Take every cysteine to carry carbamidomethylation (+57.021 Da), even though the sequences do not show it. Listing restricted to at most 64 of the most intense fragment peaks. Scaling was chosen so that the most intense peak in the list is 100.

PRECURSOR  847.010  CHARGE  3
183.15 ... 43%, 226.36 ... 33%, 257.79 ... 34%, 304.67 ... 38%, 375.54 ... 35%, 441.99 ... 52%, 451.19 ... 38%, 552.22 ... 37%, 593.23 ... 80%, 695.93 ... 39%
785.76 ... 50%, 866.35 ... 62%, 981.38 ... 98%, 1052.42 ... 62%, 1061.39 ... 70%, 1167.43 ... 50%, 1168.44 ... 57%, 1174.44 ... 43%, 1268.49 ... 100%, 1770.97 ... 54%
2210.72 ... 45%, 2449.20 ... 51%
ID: CLSTHACACPLTDADCIECER (fairly high, 90%)
Calculated monoisotopic mass: 2538.0066 Da; Matched intensity: 53%; Backbone bonds with an ion: 8 of 20; From protein: Zinc finger protein 330 (ZNF330, A0A671V5H1); Taxon: Sparus aurata; Measured neutral mass: 2538.008 Da
Explained peaks: b8²⁺ 451.19; y4 593.23; y6 866.35; y7 981.38; y8 1052.42; b9 1061.39; y9 1167.43; y9 isotope 1168.44; y10 1268.49

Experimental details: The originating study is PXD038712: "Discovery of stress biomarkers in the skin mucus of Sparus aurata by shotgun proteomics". Source organism: Sparus aurata. Experimental condition: material: skin mucus; treatment: hypoxia. Cleaved with trypsin. For these measurements the instrument was Q Exactive.